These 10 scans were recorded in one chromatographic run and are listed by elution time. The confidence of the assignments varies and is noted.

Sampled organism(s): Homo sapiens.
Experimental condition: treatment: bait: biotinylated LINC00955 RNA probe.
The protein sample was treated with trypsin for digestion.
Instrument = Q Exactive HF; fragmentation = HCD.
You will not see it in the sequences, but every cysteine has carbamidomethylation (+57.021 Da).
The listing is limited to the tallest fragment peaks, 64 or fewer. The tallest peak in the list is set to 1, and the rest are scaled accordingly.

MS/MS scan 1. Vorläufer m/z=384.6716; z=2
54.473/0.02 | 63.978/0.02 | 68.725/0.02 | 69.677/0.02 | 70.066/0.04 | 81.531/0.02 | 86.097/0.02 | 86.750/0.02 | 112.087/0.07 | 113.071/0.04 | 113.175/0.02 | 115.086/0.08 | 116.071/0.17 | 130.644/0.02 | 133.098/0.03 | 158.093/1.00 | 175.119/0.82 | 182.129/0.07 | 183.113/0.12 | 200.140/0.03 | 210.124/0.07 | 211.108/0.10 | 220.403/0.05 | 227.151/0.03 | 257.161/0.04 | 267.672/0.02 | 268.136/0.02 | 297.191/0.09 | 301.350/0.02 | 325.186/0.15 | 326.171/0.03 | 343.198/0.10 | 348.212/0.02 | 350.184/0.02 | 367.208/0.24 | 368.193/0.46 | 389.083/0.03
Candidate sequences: none found

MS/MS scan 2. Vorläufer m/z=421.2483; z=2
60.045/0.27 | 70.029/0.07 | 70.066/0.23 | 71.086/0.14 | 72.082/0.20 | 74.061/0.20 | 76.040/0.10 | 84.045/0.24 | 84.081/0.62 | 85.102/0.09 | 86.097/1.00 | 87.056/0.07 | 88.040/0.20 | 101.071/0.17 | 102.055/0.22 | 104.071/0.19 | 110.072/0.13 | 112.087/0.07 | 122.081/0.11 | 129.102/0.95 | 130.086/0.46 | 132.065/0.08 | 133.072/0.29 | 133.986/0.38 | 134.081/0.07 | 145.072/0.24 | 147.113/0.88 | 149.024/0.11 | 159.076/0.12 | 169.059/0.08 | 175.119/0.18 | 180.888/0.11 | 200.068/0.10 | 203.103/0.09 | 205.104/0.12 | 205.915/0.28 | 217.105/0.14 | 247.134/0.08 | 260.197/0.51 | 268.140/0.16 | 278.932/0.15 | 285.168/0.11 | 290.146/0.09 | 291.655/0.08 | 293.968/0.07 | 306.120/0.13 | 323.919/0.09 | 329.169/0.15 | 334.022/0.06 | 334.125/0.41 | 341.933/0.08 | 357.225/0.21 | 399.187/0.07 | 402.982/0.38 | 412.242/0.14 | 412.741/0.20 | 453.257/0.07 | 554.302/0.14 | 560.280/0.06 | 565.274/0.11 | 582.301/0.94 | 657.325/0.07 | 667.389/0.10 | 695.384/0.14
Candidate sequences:
1) QRPAEIK | fairly confident
Monoisotopic mass: 840.4818 Da
Error: +0.4 ppm
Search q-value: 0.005
Source protein: Keratin, type I cytoskeletal 14 (KRT14, P02533)
Order not shown by the fragments: Q1-R2, P3-A4
Annotation:
m/z 70.066: imm. P
m/z 84.045: imm. E-H2O
m/z 84.081: imm. K-NH3
m/z 86.097: imm. L/I
m/z 101.071: a1
m/z 102.055: imm. E
m/z 112.087: imm. R-NH3
m/z 129.102: y1-H2O
m/z 130.086: y1-NH3
m/z 147.113: y1
m/z 260.197: y2
m/z 268.140: b2-NH3
m/z 285.168: b2
m/z 291.655: b5^2+
m/z 412.242: precursor-H2O^2+
m/z 453.257: b4
m/z 554.302: a5
m/z 565.274: b5-NH3
m/z 582.301: b5
m/z 667.389: a6
m/z 695.384: b6

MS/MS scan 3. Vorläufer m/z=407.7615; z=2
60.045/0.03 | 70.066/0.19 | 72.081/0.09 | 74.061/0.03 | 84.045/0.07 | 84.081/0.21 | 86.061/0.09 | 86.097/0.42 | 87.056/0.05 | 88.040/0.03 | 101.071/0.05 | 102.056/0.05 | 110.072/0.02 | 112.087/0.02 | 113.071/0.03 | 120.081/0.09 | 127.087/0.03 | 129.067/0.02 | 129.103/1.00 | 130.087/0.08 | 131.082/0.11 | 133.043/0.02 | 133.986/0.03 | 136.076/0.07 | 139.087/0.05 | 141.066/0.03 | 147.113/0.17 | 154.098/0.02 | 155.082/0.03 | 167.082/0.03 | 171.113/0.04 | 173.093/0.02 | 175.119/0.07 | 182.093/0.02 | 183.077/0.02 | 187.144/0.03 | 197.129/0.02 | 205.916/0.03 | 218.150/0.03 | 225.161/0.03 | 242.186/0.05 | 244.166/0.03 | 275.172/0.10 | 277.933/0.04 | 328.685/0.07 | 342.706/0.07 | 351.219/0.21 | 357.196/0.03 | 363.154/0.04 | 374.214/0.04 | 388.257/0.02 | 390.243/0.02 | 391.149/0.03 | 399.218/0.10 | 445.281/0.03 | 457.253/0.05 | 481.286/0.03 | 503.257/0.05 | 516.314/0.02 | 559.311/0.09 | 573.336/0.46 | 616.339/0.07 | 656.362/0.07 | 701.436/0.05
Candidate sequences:
1) LKGAGLGAK | confident
Monoisotopic mass: 813.5072 Da
Error: +1.5 ppm
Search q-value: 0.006
Source protein: RNA-binding protein 5 (RBM5, P52756)
Order not shown by the fragments: none
Annotation:
m/z 84.081: imm. K-NH3
m/z 86.097: imm. L/I
m/z 129.103: y1-H2O
m/z 130.087: y1-NH3
m/z 147.113: y1
m/z 218.150: y2
m/z 225.161: b2-NH3
m/z 242.186: b2
m/z 275.172: y3
m/z 342.706: y8-NH3^2+
m/z 351.219: y8^2+
m/z 388.257: y4
m/z 445.281: y5
m/z 516.314: y6
m/z 573.336: y7
m/z 701.436: y8

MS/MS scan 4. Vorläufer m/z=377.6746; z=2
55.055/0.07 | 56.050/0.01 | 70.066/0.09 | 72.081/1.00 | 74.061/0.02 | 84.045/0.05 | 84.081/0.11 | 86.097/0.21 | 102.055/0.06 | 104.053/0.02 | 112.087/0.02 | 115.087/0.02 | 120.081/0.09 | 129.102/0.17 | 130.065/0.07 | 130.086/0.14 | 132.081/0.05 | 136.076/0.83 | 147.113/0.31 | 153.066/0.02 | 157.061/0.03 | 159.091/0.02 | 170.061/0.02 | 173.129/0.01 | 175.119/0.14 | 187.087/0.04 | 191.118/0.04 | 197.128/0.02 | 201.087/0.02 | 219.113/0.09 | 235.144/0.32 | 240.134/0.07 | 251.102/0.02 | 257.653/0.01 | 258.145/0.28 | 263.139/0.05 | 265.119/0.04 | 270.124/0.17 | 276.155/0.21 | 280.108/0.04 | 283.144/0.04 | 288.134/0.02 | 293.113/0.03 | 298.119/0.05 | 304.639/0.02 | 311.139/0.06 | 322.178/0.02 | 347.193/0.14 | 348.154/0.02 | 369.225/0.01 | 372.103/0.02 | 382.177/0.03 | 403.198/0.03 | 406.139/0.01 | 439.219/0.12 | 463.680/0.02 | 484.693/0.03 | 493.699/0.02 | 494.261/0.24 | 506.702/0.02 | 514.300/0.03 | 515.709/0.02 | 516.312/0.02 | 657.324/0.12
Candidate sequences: no reliable match

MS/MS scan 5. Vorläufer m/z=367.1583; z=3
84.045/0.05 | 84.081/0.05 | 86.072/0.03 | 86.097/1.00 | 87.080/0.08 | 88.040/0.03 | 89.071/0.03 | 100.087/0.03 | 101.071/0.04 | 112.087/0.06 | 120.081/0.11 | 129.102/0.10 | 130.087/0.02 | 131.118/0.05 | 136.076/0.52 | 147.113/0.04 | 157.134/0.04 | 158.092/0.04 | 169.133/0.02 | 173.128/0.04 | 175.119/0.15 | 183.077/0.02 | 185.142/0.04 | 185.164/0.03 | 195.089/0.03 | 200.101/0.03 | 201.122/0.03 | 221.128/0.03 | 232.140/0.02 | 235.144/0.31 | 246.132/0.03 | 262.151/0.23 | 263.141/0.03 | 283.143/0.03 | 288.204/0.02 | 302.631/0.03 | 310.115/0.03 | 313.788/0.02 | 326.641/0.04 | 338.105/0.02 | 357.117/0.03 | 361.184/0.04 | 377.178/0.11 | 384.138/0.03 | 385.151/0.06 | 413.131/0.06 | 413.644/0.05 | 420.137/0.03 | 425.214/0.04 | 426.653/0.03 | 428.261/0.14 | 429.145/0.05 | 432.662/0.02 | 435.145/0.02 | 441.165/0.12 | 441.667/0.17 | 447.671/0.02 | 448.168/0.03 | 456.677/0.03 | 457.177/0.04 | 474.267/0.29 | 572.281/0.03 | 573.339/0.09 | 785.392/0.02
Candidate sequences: unassigned

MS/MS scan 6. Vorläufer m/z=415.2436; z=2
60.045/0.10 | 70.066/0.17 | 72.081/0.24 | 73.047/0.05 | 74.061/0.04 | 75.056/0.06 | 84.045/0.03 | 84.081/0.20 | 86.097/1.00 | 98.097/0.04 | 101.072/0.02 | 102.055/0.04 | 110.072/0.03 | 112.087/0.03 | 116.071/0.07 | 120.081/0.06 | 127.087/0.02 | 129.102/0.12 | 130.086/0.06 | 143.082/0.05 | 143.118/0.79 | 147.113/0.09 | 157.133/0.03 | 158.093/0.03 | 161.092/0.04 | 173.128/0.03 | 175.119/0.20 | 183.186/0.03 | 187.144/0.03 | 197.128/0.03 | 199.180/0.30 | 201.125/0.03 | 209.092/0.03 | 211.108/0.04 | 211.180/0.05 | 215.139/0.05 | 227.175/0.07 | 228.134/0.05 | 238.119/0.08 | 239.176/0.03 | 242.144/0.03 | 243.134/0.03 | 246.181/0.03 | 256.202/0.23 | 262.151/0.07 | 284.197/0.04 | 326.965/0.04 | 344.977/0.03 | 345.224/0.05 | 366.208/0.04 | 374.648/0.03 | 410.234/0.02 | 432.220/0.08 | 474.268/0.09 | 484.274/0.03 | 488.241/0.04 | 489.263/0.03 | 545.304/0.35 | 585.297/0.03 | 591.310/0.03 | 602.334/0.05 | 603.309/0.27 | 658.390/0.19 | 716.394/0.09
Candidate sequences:
1) LLEEAVR | leaning
Annotation:
m/z 72.081: imm. V
m/z 84.045: imm. E-H2O
m/z 86.097: imm. L/I
m/z 102.055: imm. E
m/z 112.087: imm. R-NH3
m/z 158.093: y1-NH3
m/z 175.119: y1
m/z 199.180: a2
m/z 227.175: b2
m/z 345.224: y3
m/z 474.268: y4
m/z 585.297: y5-H2O
m/z 603.309: y5
m/z 716.394: y6

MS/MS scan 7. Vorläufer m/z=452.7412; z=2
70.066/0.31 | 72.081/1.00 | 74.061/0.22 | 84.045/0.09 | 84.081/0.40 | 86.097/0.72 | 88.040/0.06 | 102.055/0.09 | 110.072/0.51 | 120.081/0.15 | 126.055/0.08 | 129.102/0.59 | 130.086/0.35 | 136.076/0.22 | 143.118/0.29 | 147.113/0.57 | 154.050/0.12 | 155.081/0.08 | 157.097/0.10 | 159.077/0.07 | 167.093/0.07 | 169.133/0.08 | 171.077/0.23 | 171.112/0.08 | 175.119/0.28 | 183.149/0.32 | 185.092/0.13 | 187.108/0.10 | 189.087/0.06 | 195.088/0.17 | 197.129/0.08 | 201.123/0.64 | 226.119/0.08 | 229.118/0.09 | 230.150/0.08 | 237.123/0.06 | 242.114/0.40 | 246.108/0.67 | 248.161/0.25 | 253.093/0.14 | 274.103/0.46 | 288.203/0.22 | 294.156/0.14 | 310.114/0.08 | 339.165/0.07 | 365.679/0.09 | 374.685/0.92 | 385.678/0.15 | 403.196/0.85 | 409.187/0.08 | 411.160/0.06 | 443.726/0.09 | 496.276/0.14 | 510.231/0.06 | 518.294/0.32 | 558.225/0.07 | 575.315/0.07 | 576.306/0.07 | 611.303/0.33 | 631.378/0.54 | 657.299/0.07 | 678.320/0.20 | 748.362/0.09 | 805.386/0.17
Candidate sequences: not identified

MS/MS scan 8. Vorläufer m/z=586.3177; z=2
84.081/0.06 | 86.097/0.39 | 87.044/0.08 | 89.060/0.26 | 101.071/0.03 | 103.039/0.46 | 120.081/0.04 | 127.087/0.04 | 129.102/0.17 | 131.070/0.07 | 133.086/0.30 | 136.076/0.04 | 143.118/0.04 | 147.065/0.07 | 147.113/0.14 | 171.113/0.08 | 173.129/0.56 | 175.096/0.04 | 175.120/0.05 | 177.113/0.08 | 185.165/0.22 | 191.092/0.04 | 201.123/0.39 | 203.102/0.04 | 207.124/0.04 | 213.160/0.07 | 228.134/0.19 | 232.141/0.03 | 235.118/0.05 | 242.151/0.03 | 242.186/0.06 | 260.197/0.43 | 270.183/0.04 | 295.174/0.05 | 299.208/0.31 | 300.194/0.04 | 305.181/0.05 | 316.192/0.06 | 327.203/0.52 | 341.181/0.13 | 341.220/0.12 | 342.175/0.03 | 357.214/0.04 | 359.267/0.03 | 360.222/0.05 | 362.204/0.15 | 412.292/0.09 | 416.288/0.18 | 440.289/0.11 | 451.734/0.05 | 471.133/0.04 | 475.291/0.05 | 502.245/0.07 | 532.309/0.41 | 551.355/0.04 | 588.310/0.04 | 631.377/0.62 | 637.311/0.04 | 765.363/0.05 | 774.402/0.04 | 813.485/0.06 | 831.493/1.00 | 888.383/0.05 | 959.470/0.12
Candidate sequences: unassigned

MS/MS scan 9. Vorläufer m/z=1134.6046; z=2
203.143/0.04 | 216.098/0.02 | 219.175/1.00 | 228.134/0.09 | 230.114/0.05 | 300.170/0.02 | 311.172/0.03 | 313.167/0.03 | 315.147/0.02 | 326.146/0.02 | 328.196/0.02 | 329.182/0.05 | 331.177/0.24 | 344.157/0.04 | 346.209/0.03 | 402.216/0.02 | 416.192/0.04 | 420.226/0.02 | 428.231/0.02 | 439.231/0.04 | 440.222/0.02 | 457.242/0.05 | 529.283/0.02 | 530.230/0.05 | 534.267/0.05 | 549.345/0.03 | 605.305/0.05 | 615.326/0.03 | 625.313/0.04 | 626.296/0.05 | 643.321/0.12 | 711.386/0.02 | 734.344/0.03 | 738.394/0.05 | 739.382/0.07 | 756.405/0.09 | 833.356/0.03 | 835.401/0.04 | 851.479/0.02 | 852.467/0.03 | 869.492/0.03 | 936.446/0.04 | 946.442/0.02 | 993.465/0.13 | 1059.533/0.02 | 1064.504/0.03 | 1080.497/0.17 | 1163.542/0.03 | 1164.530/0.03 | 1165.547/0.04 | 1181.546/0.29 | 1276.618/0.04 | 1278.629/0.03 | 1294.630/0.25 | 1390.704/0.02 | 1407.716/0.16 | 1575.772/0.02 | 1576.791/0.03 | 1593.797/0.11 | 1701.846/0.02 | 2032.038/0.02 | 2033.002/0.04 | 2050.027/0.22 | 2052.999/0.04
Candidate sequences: not identified

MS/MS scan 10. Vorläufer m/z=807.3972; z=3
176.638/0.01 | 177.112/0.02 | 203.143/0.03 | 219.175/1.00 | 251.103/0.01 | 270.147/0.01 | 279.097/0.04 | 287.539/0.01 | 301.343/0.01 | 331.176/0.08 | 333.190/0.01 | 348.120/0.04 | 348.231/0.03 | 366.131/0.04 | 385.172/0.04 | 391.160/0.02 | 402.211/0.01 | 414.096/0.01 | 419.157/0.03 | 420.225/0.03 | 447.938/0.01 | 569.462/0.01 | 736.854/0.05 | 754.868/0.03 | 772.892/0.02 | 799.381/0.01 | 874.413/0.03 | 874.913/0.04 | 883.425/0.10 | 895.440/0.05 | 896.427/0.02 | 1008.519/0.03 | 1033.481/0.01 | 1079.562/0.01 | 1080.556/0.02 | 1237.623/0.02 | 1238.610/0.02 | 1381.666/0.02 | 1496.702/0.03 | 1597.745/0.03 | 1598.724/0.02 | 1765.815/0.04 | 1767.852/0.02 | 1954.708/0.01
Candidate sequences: unidentified